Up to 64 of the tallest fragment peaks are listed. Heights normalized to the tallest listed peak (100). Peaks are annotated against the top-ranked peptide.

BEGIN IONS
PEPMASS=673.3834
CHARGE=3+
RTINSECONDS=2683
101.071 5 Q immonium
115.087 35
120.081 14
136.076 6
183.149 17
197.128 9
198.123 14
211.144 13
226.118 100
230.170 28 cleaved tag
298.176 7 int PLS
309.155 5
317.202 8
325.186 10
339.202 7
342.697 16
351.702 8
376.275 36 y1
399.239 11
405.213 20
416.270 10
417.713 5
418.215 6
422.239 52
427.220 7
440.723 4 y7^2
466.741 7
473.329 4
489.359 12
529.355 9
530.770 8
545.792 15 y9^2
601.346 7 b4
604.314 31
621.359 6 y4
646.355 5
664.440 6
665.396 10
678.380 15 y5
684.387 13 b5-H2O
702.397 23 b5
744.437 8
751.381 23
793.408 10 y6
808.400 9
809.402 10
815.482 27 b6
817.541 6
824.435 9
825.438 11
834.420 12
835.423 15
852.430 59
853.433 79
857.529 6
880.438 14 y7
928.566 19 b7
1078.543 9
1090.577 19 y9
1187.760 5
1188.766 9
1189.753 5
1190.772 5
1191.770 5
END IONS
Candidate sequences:
1) [TMT6plex]-GSVQTIIPLSDGGGMK[TMT6plex] (very high)
Chemical formula: C82[13C]8H154N20[15N]2O27S | Precursor mass error: +0.0 ppm | Share of listed intensity explained: 25% | Backbone bonds with an ion: 9 of 15 | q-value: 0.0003 | Neutral mass: 2017.128 Da

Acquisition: Species: Oceanidesulfovibrio marinus. A sulfate-reducing bacterium isolated from deep-sea cold seep sediment was grown in sulfate-reducing medium with different added sulfur sources (sulfate, thiosulfate, sulfite, sulfide) or incubated in situ at a cold seep versus the laboratory, and its proteome was compared by TMT-labelled quantitative proteomics. The runs are high-pH reverse-phase fractions of a pooled TMT-labelled peptide mixture. The sample: run type: fraction series; strain: CS1; material: cells. Digestion: trypsin. Setup: Q Exactive Plus, HCD.